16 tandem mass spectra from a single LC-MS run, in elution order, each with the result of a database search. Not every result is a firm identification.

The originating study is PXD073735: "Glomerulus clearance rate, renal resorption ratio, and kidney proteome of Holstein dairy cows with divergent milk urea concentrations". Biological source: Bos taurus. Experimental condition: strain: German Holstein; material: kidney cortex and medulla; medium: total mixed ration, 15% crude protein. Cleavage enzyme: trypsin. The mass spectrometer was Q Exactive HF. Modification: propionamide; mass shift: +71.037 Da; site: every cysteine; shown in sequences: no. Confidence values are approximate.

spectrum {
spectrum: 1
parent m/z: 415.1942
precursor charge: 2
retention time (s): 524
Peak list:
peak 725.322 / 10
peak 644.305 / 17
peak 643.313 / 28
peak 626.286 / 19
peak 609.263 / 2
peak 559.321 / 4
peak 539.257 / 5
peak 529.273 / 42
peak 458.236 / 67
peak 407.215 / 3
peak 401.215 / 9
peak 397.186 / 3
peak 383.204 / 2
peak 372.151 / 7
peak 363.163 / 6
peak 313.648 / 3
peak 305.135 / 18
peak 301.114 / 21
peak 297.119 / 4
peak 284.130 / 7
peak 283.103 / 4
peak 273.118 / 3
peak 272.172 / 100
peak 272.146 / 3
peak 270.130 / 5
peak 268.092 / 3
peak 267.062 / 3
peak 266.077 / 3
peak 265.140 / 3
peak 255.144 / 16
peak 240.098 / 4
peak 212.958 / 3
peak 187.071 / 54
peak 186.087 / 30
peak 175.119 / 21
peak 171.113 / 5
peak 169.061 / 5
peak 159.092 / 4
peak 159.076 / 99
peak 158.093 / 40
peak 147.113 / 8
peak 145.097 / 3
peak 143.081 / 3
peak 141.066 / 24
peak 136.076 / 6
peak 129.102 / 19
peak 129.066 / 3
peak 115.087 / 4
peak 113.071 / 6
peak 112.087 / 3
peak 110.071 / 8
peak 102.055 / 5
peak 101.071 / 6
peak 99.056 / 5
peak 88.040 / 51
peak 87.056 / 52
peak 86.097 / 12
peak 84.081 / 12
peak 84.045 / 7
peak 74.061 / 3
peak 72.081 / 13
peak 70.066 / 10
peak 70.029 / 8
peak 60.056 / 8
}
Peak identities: y2 (272.17) | a2 (159.08) | y4 (458.24) | b2 (187.07) | imm(N) (87.06) | a1 (88.04) | y5 (529.27) | y1-NH3 (158.09) | int AN (186.09) | y6 (643.31) | y1 (175.12) | b3 (301.11) | y6-NH3 (626.29) | y2-NH3 (255.14) | imm(P) (70.07) | y3 (401.22) | imm(E-H2O) (84.05) | b4 (372.15) | int AG-CO (101.07) | imm(E) (102.06) | b2-H2O (169.06) | b3-H2O (283.10) | y6-NH3++ (313.65) | imm(R-NH3) (112.09) | a3 (273.12) | y5++ (265.14) | int AG (129.07) | y3-H2O (383.20)
Top candidate: N(+0.98)ANAGEPR
Confidence: 90%
Runners-up: NAN(+0.98)AGEPR (10%)
These differ only in where the modification sits.

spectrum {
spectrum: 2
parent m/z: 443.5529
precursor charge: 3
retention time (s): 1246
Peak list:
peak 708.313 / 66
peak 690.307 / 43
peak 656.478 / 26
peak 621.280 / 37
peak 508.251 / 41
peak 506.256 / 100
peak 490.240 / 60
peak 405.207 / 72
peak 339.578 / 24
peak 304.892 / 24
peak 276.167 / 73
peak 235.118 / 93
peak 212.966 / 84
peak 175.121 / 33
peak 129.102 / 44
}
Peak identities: y4 (506.26) | b2 (235.12) | y2 (276.17) | y3 (405.21) | y6 (708.31) | b5-H2O (490.24) | y6-H2O (690.31) | b5 (508.25) | y5 (621.28) | y1 (175.12)
Top candidate: PHSVSLSDTETR
Confidence: 99%

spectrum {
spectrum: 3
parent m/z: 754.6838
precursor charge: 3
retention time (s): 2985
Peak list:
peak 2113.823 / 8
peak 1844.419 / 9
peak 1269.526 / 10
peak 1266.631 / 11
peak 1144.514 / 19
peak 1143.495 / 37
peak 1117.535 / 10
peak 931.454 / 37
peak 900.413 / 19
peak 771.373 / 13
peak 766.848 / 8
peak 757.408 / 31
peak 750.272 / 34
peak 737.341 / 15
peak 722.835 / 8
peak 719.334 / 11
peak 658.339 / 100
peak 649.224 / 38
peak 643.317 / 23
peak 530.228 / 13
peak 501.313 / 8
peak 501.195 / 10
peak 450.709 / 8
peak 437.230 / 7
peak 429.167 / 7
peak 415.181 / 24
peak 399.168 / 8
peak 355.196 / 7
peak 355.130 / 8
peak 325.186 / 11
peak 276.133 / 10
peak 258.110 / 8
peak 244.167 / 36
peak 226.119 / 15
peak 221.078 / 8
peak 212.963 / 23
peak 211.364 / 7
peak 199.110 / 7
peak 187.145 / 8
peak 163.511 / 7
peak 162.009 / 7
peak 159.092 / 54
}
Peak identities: y6 (658.34) | imm(W) (159.09) | b10 (1143.50) | y8 (931.45) | y2 (244.17) | y7 (757.41) | int PSTE (415.18) | b5 (643.32) | b7 (900.41) | b6 (771.37) | b4 (530.23) | y9 (1117.54) | b7++ (450.71) | y3-H2O (355.20)
Top candidate: HYQTIQEAGDWCVPSTEPK selected as M+2
Confidence: 99%

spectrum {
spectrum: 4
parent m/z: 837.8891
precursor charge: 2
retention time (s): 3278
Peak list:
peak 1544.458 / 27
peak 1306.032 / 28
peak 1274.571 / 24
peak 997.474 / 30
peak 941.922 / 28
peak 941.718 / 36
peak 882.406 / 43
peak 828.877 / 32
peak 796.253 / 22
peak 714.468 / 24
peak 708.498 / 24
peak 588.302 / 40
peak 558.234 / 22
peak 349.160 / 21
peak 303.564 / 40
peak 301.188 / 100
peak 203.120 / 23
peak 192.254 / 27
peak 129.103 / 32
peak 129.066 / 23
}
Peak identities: y3 (301.19) | y8 (882.41) | y6 (588.30) | precursor-NH3++ (828.88) | y1-H2O (129.10)
Top candidate: QTQCFLYMASEPGK selected as M+1
Confidence: 60%
Runners-up: none of these (40%)

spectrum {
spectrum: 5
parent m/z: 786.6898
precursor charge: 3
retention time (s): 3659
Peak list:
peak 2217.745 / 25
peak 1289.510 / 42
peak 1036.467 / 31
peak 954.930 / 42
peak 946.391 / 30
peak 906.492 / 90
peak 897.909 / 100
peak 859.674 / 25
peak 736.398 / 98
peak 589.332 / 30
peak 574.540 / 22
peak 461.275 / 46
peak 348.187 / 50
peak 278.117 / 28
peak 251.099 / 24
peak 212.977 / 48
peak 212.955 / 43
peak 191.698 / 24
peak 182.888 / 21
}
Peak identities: y16++ (897.91) | y6 (736.40) | y8 (906.49) | y3 (348.19) | y4 (461.28) | y17++ (954.93) | b12 (1289.51) | y18++ (1036.47) | y5 (589.33)
Top candidate: ATNYNPSSESTDYGIFQINSK with a sodium ion in place of a proton (+21.982 Da); the site is not settled
Confidence: 40%
Runners-up: none of these (60%)

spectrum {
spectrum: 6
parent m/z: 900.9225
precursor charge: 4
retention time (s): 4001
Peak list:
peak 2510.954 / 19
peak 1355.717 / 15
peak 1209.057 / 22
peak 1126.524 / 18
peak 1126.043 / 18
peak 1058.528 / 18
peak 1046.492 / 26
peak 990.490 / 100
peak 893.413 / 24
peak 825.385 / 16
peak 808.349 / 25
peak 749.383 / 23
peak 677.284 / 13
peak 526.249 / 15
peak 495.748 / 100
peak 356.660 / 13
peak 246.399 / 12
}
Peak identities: y9++ (495.75) | y9 (990.49) | y19++ (1046.49) | b7-NH3 (808.35) | y25+++ (893.41) | y6 (749.38) | int PAVEE (526.25)
Top candidate: ALNSYFEPAVEESASESRPESLSEPGSCVDLTK selected as M+1
Confidence: 60%
Runners-up: none of these (40%)

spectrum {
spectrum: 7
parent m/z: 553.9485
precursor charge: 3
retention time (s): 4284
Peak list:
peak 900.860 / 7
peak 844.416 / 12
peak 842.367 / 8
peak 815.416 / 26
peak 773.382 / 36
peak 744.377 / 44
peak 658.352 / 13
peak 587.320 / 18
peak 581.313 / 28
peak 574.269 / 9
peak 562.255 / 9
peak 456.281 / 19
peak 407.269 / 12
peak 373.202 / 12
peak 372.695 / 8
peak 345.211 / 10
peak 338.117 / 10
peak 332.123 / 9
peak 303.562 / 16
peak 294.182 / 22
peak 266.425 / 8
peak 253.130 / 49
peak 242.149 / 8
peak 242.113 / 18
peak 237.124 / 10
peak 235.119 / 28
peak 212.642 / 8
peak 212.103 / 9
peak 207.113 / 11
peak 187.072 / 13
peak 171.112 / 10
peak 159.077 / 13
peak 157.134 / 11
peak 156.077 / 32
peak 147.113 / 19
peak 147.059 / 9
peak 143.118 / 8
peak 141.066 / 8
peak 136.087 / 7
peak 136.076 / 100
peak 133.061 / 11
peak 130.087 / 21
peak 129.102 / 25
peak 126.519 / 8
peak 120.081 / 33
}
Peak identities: imm(Y) (136.08) | y5 (744.38) | b7 (773.38) | imm(F) (120.08) | y4 (581.31) | y6 (815.42) | y1-H2O (129.10) | y2 (294.18) | y1-NH3 (130.09) | b4 (456.28) | y1 (147.11) | b5 (587.32) | int AD (187.07) | b6 (658.35) | int AD-CO (159.08) | y3 (407.27) | b8 (844.42) | int YC (338.12) | y5++ (372.70)
Top candidate: KVDIMADAAYCIFK selected as M+1
Confidence: 99%

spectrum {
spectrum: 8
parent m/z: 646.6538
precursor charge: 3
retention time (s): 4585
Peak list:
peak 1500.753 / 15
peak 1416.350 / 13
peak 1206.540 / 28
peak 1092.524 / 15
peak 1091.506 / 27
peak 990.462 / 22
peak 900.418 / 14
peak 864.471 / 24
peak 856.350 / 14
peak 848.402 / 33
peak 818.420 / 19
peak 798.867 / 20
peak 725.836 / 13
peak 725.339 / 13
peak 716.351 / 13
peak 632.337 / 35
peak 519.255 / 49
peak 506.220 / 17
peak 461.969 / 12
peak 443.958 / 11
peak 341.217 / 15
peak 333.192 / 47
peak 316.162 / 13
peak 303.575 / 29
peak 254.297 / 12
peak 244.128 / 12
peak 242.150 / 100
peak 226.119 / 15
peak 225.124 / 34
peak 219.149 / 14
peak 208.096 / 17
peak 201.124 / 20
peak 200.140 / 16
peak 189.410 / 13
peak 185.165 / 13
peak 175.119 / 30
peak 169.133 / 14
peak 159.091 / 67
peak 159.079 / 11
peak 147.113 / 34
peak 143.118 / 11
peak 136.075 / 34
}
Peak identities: b2 (242.15) | imm(W) (159.09) | y4 (519.26) | y2 (333.19) | y5 (632.34) | b2-NH3 (225.12) | y1 (147.11) | y14++ (848.40) | y10 (1206.54) | y9 (1091.51) | y8 (990.46) | y13++ (798.87) | y6 (818.42) | int FDKD (506.22) | b3 (341.22) | y2-NH3 (316.16) | y12++ iso1 (725.84) | y12++ (725.34) | int DK (244.13)
Top candidate: LQVFDKDTGDWLGEWK selected as M+1
Confidence: 99%

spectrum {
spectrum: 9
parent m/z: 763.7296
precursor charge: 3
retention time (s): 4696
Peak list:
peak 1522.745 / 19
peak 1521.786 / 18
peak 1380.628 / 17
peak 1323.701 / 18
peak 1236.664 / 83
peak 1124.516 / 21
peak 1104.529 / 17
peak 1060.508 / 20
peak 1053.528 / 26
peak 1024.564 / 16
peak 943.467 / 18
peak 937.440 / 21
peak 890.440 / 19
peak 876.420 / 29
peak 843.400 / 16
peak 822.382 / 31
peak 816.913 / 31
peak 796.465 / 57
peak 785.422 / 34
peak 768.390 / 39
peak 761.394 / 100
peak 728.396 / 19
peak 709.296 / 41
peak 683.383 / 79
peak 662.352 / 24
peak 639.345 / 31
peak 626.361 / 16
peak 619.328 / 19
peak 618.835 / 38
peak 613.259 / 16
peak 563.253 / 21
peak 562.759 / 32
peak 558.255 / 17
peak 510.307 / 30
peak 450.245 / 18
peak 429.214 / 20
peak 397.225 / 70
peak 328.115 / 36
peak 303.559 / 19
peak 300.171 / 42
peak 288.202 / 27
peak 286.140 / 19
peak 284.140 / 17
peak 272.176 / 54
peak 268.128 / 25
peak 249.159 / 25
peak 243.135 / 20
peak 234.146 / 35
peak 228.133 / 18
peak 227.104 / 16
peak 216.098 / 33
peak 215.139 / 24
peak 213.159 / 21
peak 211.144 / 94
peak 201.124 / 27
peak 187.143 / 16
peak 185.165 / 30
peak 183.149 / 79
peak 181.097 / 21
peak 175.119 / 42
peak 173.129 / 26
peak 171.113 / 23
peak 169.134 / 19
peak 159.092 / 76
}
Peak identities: y15++ (761.39) | b2 (211.14) | y12 (1236.66) | a2 (183.15) | y7 (683.38) | imm(W) (159.09) | b3 (397.23) | y8 (796.47) | int LW-CO (272.18) | int LW (300.17) | b6 (768.39) | y12++ (618.84) | int PDD (328.12) | y2 (234.15) | y16-H2O++ (816.91) | b5 (639.35) | b4 (510.31) | y4-NH3++ (201.12) | b9 (1053.53) | int PTS-H2O (268.13) | int IE-CO (215.14) | y13++ (662.35) | int LG (171.11) | int WIE (429.21) | int IE (243.14) | y17++ (890.44) | int PTS (286.14) | y13 (1323.70) | y15 (1521.79) | b12 (1380.63) | int WIEE (558.26) | y6 (626.36) | y10 (1024.56) | int EP (227.10)
Top candidate: PLWIEEPTSPDDILGHAAISK
Confidence: 99%

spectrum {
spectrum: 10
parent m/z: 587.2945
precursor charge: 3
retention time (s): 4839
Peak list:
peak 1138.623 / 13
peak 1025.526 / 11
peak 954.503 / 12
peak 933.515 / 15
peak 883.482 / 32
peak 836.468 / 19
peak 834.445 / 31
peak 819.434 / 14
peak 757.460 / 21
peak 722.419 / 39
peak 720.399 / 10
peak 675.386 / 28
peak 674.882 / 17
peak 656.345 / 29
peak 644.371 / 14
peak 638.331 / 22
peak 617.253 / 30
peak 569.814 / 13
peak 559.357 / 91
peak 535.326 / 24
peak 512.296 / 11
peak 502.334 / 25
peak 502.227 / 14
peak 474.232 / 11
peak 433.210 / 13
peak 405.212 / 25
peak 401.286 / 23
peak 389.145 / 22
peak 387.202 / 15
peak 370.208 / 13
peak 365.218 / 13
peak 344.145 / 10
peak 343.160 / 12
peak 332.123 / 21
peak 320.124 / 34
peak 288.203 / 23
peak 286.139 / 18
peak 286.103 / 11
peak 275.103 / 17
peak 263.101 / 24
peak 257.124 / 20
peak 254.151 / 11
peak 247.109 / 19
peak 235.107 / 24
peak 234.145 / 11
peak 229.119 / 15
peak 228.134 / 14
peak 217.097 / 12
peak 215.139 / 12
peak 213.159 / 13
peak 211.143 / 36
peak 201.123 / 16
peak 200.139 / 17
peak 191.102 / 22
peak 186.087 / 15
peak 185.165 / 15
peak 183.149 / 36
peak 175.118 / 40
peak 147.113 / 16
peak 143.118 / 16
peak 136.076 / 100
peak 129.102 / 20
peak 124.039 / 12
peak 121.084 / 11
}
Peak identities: imm(Y) (136.08) | y5 (559.36) | y1 (175.12) | y6 (722.42) | b3 (320.12) | y4 (502.33) | a4 (405.21) | b2 (263.10) | a2 (235.11) | y3 (401.29) | y2 (288.20) | y7 (836.47) | int DGI (286.14) | y7-NH3 (819.43) | b4 (433.21) | int VED (344.15)
Top candidate: FDGIVEDFNYGTLLR selected as M+1
Confidence: 99%

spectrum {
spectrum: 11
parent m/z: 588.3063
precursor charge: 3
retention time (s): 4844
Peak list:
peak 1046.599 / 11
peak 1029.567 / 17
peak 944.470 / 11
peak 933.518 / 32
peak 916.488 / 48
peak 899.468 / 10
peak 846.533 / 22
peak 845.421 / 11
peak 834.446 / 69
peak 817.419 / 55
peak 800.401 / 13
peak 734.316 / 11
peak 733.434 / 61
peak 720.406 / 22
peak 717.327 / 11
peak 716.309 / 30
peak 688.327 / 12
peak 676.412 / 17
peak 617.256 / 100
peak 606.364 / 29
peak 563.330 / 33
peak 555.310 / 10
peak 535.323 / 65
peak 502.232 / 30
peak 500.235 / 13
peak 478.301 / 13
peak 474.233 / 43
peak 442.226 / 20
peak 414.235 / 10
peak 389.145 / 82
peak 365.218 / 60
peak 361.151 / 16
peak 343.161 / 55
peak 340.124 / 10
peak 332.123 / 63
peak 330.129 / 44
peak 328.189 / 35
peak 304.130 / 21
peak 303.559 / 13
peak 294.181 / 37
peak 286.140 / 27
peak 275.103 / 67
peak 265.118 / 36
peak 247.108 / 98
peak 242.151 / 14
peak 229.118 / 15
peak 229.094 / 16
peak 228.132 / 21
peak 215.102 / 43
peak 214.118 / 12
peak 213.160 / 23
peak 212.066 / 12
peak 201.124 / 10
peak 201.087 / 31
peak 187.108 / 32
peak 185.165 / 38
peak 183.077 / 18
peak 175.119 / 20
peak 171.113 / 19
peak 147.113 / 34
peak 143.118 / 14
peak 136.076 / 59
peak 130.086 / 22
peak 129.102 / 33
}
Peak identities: no assignments
Top candidate: no confident match

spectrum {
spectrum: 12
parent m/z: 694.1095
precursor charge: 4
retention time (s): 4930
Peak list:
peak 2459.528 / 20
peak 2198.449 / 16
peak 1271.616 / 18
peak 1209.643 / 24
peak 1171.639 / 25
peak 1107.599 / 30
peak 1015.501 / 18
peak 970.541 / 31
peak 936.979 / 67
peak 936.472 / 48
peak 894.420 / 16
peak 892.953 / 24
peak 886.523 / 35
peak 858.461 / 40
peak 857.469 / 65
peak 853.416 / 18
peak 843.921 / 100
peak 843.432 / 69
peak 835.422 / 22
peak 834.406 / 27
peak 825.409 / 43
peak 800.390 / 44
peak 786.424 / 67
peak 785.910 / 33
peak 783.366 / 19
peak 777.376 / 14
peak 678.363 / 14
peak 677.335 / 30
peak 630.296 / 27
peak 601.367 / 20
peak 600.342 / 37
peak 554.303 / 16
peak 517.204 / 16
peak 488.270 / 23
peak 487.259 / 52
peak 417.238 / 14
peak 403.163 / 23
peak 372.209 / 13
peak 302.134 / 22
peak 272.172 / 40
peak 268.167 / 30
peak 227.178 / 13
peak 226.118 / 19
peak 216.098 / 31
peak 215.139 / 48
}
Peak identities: y14++ (843.43) | y6 (786.42) | y16++ iso1 (936.98) | y7 (857.47) | y4 (487.26) | y16++ (936.47) | b7 (800.39) | y2 (272.17) | y5 (600.34) | y13++ (785.91) | y8 (970.54) | int SQ (216.10) | y9 (1107.60) | y14-H2O++ (834.41) | b5 (630.30) | y15++ (892.95) | int CEV (403.16) | int SVD (302.13) | b7-NH3 (783.37) | int NCEV (517.20) | y9++ (554.30) | y11++ (678.36)
Top candidate: LNCEVLGVSVDSQFTHLAWINTPR selected as M+3
Confidence: 98%

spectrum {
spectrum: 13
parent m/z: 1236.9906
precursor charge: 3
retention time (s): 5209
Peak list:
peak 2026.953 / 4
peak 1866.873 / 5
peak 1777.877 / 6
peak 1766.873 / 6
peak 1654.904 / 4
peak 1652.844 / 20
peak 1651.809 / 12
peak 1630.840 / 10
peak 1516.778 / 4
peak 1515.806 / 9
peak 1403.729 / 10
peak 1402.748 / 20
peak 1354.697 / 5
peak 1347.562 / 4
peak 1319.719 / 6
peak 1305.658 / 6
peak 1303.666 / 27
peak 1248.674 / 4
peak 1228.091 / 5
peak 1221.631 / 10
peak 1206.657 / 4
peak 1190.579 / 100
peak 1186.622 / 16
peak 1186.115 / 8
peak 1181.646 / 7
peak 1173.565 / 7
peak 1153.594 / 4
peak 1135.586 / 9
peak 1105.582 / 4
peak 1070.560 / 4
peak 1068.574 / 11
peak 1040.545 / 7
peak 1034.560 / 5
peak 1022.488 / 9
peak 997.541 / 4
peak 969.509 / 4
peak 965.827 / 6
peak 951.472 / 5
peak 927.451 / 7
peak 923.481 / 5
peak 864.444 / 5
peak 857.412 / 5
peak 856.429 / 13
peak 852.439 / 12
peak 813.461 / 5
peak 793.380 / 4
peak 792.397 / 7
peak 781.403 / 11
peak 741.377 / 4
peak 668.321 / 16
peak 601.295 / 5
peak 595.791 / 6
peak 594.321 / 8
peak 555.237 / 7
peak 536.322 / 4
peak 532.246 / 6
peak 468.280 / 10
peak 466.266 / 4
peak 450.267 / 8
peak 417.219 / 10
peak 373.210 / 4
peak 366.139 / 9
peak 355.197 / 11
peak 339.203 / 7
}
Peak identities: y10 (1190.58) | y11 (1303.67) | y12 (1402.75) | y21++ iso1 (1186.62) | int PEAEQL (668.32) | b4-H2O (355.20) | y3 (417.22) | y22++ (1221.63) | y14 (1630.84) | b5-H2O (468.28) | y13 (1515.81) | y8 (1022.49) | b11-H2O (1135.59) | int PGTPIQ (594.32) | y21++ (1186.12) | int PIQ (339.20) | int PEAEQ (555.24) | y6 (792.40) | y10-NH3 (1173.57) | y10++ (595.79) | y4 (532.25) | b13-H2O (1319.72) | int PIQFD (601.30) | b12-H2O (1248.67) | int PGTPI (466.27) | b4 (373.21) | b11 (1153.59)
Top candidate: ATVTIPEAEQLIAPGTPIQFDIVLPATEFLDQNR selected as M+1
Confidence: 90%

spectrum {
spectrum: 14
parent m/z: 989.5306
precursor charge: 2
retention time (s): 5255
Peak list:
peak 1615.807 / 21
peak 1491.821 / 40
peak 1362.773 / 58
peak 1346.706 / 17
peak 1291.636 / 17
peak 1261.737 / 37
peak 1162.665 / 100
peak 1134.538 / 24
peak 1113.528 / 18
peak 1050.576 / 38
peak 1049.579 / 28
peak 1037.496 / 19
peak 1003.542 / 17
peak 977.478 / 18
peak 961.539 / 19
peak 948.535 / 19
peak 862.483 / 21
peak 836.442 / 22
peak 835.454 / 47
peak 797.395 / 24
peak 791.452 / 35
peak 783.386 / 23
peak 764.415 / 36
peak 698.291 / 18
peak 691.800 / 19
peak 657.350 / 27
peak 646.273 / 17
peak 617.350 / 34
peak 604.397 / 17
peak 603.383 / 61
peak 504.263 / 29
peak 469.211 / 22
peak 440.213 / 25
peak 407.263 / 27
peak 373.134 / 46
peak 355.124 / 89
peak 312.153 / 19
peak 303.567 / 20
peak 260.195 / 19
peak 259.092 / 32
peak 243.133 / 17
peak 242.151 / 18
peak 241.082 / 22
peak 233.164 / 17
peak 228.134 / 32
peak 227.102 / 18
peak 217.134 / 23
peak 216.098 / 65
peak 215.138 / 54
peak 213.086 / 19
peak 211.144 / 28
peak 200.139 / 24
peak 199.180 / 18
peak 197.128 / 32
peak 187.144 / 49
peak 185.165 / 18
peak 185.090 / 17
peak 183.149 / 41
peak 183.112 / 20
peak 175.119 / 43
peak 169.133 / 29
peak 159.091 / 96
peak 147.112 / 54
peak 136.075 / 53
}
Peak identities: y10 (1162.67) | b3-H2O (355.12) | y12 (1362.77) | y1 (147.11) | y7 (835.45) | b3 (373.13) | y13 (1491.82) | y9 iso1 (1050.58) | y11 (1261.74) | y6 (764.42) | y5 (617.35) | b2 (259.09) | y4 (504.26) | y9 (1049.58) | b2-H2O (241.08) | y8 (948.54) | b6-H2O (698.29)
Top candidate: EENLETVLTLAFLEIDK selected as M+1
Confidence: 99%

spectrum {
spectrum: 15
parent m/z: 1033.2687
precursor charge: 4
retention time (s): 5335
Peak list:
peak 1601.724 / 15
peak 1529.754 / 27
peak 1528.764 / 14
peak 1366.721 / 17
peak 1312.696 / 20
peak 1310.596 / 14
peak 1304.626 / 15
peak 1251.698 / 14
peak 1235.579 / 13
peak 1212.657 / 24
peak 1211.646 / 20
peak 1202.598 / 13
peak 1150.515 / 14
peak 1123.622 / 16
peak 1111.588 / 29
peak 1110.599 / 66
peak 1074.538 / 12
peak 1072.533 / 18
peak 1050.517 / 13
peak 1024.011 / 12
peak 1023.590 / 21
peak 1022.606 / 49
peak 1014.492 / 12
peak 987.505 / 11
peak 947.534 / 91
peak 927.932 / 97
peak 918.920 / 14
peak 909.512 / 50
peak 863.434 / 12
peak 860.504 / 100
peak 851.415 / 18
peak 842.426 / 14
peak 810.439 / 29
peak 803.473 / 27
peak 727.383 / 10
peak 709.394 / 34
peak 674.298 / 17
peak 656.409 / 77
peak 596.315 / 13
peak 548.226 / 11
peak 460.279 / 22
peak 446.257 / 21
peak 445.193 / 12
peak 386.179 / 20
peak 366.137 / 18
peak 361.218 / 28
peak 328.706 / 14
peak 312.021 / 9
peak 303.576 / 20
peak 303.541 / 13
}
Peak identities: y8 (860.50) | y9 (947.53) | y6 (656.41) | y10 (1110.60) | b8 (909.51) | b9 (1022.61) | b6 (709.39) | b7 (810.44) | y3 (361.22) | y7 (803.47) | y14 iso1 (1529.75) | y11 iso1 (1212.66) | y4 (460.28) | b8-H2O++ (446.26) | b3 (386.18) | y11 (1211.65) | y12 (1312.70) | b15++ (851.42) | b19++ (1072.53) | b12 (1366.72) | y14 (1528.76) | b15-H2O++ (842.43) | y6++ (328.71) | b11 (1251.70) | b5 (596.32) | int TVED (445.19) | b18-NH3++ (1014.49) | b13++ (727.38)
Top candidate: RNDPLLTVLTQDSM(+15.99)TVEDVETIISETTYSGFPVVVSR selected as M+2
Confidence: 98%

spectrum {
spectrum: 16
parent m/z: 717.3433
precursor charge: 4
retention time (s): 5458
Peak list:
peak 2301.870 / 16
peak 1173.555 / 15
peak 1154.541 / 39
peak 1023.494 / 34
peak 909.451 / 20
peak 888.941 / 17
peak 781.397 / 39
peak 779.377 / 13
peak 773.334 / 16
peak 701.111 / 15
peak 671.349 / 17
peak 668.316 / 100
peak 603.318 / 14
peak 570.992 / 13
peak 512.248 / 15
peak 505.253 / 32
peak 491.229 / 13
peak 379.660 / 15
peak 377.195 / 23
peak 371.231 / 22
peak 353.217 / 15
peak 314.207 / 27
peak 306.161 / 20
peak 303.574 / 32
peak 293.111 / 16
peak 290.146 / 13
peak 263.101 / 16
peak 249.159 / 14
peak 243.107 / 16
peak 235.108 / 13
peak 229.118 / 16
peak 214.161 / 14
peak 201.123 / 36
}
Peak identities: y5 (668.32) | y6 (781.40) | y9 (1154.54) | b2 (201.12) | y8 (1023.49) | y4 (505.25) | b3 (314.21) | y3 (377.20) | b4 (371.23) | y2 (306.16) | y7 (909.45) | int NQ (243.11) | y8++ (512.25) | b4-H2O (353.22)
Top candidate: SLLGVFEEDATAISNYMNQLYQAMR selected as M+2
Confidence: 55%
Runners-up: SLLGVFEEDATAISN(+0.98)YMNQLYQAMR selected as M+1 (35%)
A deamidated peptide is hard to tell from a heavier isotope of the unmodified one.